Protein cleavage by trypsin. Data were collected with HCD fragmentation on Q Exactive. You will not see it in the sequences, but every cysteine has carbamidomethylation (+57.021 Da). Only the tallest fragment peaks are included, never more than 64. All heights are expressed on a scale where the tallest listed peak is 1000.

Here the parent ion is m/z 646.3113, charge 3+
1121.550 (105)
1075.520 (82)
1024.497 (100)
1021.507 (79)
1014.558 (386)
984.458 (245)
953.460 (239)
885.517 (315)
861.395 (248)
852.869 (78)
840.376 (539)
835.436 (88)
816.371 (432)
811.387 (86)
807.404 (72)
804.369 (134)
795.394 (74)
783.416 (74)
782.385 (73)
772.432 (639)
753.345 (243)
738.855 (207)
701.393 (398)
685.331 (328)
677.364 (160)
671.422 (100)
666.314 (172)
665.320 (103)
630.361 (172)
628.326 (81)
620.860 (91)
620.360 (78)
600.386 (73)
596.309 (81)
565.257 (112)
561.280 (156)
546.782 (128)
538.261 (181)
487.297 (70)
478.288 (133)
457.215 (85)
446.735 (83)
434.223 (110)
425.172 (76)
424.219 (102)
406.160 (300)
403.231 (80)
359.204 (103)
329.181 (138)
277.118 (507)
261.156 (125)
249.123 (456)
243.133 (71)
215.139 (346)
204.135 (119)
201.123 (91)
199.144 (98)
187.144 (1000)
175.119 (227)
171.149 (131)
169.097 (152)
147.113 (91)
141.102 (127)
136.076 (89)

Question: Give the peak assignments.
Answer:
y1 +K	147.113
y2 +G	204.135
y4 +TE	434.223
y6 +TM	666.314
y7 +S	753.345
y8 +S	840.376
y9 +L	953.460
y10 +A	1024.497
y11 +P	1121.550
y11++	561.280
b5	538.261
b6 +F	685.331
b7 +M	816.371
b8++ +P	457.215
b9 +A	984.458

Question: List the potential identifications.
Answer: ATHDIFMPALSSTMTEGK [firm]
Another precursor seems to contribute: FEELAANLIDR (2+, m/z 645.84): y1 175.119, b2 277.118, y3 403.231, b3 406.160, y6 701.393, y7 772.432, y8 885.517, y9 1014.558